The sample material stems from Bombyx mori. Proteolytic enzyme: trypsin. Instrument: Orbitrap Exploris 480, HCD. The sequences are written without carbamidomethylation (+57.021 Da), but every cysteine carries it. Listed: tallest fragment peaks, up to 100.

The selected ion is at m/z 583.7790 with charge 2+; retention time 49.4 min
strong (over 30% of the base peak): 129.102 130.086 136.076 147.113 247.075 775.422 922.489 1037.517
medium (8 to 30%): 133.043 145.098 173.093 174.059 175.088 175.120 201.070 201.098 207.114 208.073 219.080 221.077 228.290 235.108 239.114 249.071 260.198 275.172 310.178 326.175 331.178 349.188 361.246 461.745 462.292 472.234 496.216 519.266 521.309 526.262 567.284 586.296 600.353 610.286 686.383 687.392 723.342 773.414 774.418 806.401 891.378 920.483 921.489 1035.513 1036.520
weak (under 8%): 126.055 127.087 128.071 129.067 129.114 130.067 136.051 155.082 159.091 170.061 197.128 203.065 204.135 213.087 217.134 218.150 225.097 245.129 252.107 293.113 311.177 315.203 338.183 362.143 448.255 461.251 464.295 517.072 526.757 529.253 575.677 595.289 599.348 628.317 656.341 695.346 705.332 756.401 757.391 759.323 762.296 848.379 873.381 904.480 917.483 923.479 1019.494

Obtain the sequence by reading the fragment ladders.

With m/z 583.7790 and charge 2+, the precursor has a neutral mass of 1165.543 Da.

y series, read from the C-terminus, beginning at water plus a proton (19.018):
y1 147.113: +128.095 = K
y2 260.198: +113.085 = L/I
y3 361.246: +101.048 = T
y4 462.292: +101.046 = T
y5 599.348: +137.056 = H
y6 686.383: +87.035 = S
y7 773.414: +87.031 = S
y8 920.483: +147.069 = F
y9 1035.513: +115.030 = D
Remaining mass between the last y ion and MH+: 131.04 = M

The match is the peptide MDFSSHTTLK. Its calculated mass is 1165.544 Da. The ladders do not distinguish L from I.

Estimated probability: 99%
Annotation: 147.113 is y1; 260.198 is y2; 361.246 is y3; 462.292 is y4; 599.348 is y5; 686.383 is y6; 773.414 is y7; 920.483 is y8; 1035.513 is y9; 247.075 is b2; 129.102 is y1-H2O; 130.086 is y1-NH3; 219.080 is a2; 1036.520 is y9 iso1